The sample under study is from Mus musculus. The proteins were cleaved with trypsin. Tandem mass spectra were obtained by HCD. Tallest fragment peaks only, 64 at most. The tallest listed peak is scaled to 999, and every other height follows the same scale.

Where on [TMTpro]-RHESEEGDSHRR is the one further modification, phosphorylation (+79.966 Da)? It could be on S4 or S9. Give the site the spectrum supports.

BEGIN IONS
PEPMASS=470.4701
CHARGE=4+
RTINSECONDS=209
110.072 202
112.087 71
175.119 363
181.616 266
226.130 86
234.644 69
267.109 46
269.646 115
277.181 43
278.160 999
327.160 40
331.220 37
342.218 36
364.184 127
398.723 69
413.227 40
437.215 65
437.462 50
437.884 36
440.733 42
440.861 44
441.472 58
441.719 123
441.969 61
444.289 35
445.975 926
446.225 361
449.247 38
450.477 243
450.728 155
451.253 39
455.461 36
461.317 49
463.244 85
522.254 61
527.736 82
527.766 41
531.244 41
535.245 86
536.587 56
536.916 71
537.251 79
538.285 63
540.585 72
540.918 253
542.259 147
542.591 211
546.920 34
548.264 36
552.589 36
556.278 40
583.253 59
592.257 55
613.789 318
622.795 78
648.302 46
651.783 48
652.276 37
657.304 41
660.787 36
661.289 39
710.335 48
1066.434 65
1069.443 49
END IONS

The modification is placed on S4, which gives [TMTpro]-RHES[Phospho]EEGDSHRR. Agreement with y4^2 at 278.160 and y6^2 at 364.184 is found for S4 but not for S9.

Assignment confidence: 99%
Peak annotations:
imm H: 110.072
imm R-NH3: 112.087
y1: 175.119
y3-NH3^2: 226.130
y3^2: 234.644
int HE: 267.109
y4-NH3^2: 269.646
y4^2: 278.160
y5-NH3^2: 327.160
y2: 331.220
y6^2: 364.184
b4-H3PO4^2: 398.723
p-H3PO4^4: 445.975
p-H3PO4^4 isotope: 446.225
y3-NH3: 451.253
b1: 461.317
b5-H3PO4^2: 463.244
y9-H3PO4^2: 527.736
b6-H3PO4^2: 527.766
y4-NH3: 538.285
b7-H3PO4^2: 556.278
y10-H3PO4^2: 592.257
b8-H3PO4^2: 613.789
b9-H3PO4^2: 657.304
y11-H3PO4^2: 660.787
y11-H3PO4^2 isotope: 661.289
y6-NH3: 710.335